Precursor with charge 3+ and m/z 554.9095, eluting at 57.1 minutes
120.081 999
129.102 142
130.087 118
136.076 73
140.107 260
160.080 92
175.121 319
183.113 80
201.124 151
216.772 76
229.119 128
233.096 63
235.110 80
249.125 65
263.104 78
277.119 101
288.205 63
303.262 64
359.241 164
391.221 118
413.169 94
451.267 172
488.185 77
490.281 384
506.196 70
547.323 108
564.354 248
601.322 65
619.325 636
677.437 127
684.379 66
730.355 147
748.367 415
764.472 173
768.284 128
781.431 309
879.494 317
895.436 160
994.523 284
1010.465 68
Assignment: MTGSEFDFEEMK[Propionyl]R [0.90]
Mods: propionylation on K12
Chemical formula: C71H107N17O25S2
Cleavages seen: 9 of 12
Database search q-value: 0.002
Organism: Homo sapiens
Neutral mass: 1661.707 Da
Order not fixed by the main ion series: M1-T2, G3-E5
Marked peaks:
120.08 immonium F
175.12 y(1)
233.10 b(2)
235.11 internal FD-CO
249.13 internal EF-CO
263.10 internal FD
277.12 internal EF
359.24 y(2)
488.19 b(5)-H2O
490.28 y(3)
506.20 b(5)
619.33 y(4)
730.36 y(5)-H2O
748.37 y(5)
768.28 b(7)
895.44 y(6)
1010.47 y(7)

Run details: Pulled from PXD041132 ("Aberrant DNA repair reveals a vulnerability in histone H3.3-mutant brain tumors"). In terms of species, the sample is from Homo sapiens. Sample details: strain: U2OS; material: cells (histone gel bands from total extract). The protease here was trypsin. Acquisition: HCD on Q Exactive HF.